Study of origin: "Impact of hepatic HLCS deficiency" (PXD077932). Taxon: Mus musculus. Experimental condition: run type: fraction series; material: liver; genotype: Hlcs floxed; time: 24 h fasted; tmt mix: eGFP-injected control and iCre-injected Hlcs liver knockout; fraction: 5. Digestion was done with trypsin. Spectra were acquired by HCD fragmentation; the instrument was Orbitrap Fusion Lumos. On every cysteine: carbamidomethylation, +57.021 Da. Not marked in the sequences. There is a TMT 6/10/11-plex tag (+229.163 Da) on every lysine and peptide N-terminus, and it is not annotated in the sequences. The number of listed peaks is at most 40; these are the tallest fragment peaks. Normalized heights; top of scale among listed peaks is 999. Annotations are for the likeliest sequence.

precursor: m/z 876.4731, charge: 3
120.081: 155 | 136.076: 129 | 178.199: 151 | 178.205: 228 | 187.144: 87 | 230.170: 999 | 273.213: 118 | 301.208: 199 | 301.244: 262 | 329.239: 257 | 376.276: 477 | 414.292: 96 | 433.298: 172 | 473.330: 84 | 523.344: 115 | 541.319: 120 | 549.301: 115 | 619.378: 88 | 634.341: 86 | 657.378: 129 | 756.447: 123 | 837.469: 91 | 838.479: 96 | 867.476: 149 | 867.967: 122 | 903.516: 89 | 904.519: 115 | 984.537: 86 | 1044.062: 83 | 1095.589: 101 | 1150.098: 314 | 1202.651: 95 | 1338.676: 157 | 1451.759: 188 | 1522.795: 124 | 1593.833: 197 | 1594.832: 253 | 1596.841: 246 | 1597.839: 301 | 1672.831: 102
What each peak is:
m/z 376.276: y1 +K
m/z 523.344: y2 +F
m/z 837.469: y5 +NAE
m/z 984.537: y6 +F
m/z 1202.651: y8 +FA
m/z 1150.098: y16^2
m/z 329.239: b1 +V
m/z 541.319: b3 +PD
m/z 301.244: a1
m/z 120.081: imm F
m/z 230.170: intact tag
m/z 838.479: y5 M+1
Best match: VPDGKPEN(deam)EFAFNAEFK
Probability: 0.85
Other possibilities: VPDGKPENEFAFNAEFK selected as M+1 (0.05)
Theoretical neutral mass: 2626.3888 Da | Error: +3.3 ppm | Share of listed intensity explained: 43% | Precursor neutral mass: 2626.397 Da | Residues whose order the peaks leave open: P2-D3, G4-E9, F10-A11, N13-E15